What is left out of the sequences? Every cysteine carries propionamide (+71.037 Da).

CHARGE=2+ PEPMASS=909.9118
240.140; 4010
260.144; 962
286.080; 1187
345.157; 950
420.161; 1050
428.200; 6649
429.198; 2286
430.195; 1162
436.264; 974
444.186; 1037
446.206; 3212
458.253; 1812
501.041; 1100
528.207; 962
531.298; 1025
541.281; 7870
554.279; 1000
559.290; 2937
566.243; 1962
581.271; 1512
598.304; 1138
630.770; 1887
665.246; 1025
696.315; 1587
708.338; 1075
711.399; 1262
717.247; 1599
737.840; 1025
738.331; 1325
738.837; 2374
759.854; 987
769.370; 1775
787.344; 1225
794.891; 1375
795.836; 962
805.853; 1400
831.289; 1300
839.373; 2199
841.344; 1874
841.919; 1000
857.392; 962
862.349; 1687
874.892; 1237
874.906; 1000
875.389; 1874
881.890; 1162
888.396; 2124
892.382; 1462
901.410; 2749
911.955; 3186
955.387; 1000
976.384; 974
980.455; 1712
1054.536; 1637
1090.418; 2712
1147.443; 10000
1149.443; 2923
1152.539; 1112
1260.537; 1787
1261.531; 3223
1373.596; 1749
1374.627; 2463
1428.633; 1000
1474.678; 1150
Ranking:
- GCITIIGGGDTATCCAK and a sodium ion in place of a proton (+21.982 Da), position not fixed by the fragments (90%)
Protein: Phosphoglycerate kinase 1 (PGK1, P00558)
Interpreted peaks: 566.243 [y4+]; 738.331 [y6+]; 839.373 [y7+]; 976.384 [y8+]; 1090.418 [y10+]; 1147.443 [y11+]; 1260.537 [y12+]; 630.770 [y12++]; 1373.596 [y13+]; 1474.678 [y14+]; 737.840 [y14++]; 345.157 [b3+]; 446.206 [b4+]; 559.290 [b5+]; 980.455 [b10+]; 1152.539 [b12+]; 428.200 [b4-H2O+]; 541.281 [b5-H2O+]; 711.399 [b7-H2O+]; 531.298 [a5+]; 901.410 [parent-NH3++]

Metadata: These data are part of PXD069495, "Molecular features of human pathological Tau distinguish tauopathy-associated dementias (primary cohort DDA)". organism=Homo sapiens. Experimental condition: material: cerebral cortex; clinical group: Alzheimer disease; extract: sarkosyl-insoluble fraction. Digestion was done with trypsin. Instrument of acquisition: timsTOF Pro.